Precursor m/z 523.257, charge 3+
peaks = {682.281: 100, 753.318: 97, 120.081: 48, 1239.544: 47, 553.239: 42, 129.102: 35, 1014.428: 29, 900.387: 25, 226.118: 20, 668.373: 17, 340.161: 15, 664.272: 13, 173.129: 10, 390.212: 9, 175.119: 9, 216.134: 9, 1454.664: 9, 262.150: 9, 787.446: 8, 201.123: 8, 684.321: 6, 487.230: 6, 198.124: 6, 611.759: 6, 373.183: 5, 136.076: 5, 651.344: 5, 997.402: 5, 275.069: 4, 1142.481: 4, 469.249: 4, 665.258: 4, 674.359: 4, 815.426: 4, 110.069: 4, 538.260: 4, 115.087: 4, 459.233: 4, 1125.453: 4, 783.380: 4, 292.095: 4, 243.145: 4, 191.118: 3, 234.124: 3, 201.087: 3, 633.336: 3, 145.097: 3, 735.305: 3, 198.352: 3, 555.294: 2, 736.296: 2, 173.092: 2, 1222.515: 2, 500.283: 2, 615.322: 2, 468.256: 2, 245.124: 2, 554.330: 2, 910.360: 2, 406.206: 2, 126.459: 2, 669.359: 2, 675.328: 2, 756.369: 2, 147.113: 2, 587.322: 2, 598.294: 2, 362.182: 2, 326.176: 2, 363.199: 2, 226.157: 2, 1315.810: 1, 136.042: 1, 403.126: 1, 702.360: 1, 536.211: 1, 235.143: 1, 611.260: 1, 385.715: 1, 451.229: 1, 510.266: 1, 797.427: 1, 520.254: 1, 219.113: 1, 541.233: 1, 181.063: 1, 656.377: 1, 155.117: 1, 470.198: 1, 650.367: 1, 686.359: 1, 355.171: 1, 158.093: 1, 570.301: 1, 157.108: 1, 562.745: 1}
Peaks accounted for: 120.081 (F immonium), 157.108 (y1-H2O+), 158.093 (y1-NH3+), 173.092 (internal AE-CO), 173.129 (a2+), 175.119 (y1+), 191.118 (internal FA-CO), 198.124 (internal PQ-CO), 201.087 (internal AE), 201.123 (b2+), 216.134 (internal SK), 219.113 (internal FA), 226.118 (internal PQ), 226.157 (internal KP), 245.124 (y2-NH3+), 262.150 (y2+), 292.095 (internal M[Dioxidation]Q), 326.176 (b6-NH3++), 340.161 (internal PQN), 373.183 (y3-NH3+), 390.212 (y3+), 468.256 (internal KPQN), 487.230 (internal PQNF), 536.211 (y4-NH3+), 553.239 (y4+), 554.330 (b5+), 562.745 (y9-H2O++), 611.759 (y10-NH3++), 650.367 (b6-H2O+), 651.344 (b6-NH3+), 664.272 (y5-H2O+), 665.258 (y5-NH3+), 668.373 (b6+), 682.281 (y5+), 684.321 (y11++), 735.305 (y6-H2O+), 736.296 (y6-NH3+), 753.318 (y6+), 797.427 (b7-H2O+), 900.387 (y7+), 997.402 (y8-NH3+), 1014.428 (y8+), 1125.453 (y9-NH3+), 1142.481 (y9+), 1222.515 (y10-NH3+), 1239.544 (y10+), 1454.664 (y12+)
Best match: LSKPQNFAEM[Dioxidation]QSR (high)
Mods: dioxidation on M10 | Chemical formula: C65H106N20O23S | Calculated mass: 1566.7460 Da | Bonds covered: 12 of 12 | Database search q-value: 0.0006 | Observed mass: 1566.749 Da

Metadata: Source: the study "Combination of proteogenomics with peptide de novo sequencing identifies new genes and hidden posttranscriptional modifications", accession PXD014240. Biological source: Sordaria macrospora. Experimental condition: strain: R19027 (wild type); genotype: wild type; genome: PRJNA391581; material: mycelium; time: 7 days; medium: BMM liquid medium; method: trypsin digestion, pH 8. Digestion of the proteins employed trypsin.